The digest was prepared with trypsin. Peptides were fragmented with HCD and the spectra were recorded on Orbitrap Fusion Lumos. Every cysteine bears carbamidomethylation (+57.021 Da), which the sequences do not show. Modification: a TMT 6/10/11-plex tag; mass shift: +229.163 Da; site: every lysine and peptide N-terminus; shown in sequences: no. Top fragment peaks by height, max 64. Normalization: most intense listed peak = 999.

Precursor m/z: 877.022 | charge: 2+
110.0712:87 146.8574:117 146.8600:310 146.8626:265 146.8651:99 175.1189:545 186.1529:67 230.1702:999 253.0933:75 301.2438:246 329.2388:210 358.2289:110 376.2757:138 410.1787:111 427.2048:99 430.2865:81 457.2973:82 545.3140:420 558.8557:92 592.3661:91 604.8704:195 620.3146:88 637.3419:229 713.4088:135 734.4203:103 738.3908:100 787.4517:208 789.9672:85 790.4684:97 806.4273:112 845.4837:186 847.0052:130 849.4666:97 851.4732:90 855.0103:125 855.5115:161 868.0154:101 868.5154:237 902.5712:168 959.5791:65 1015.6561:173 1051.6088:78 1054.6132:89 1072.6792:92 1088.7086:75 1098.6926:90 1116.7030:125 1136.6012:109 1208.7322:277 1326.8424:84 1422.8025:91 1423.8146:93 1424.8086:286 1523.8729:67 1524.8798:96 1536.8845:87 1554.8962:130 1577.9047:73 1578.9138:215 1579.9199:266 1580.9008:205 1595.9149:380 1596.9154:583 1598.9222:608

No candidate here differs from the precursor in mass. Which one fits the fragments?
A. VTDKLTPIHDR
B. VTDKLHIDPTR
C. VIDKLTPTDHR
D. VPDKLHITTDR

A, VTDKLTPIHDR. How many b and y ions does each candidate match? 18 for A, 13 for B, 7 for C and 5 for D.

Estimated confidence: 99%
Annotated peaks: 110.0712 (imm. H), 175.1189 (y1), 230.1702 (cleaved tag), 301.2438 (a1), 329.2388 (b1), 410.1787 (y3-NH3), 427.2048 (y3), 430.2865 (b2), 545.3140 (b3), 558.8557 (b6^2), 604.8704 (y8^2), 620.3146 (y5-NH3), 637.3419 (y5), 738.3908 (y6), 789.9672 (b10^2), 790.4684 (b10^2 13C), 851.4732 (y7), 868.0154 (parent-H2O^2), 868.5154 (parent-NH3^2), 902.5712 (b4), 1015.6561 (b5), 1088.7086 (a6), 1098.6926 (b6-H2O), 1116.7030 (b6), 1208.7322 (y8), 1326.8424 (b8), 1424.8086 (y10), 1578.9138 (b10), 1579.9199 (b10 13C), 1580.9008 (b10 13C2)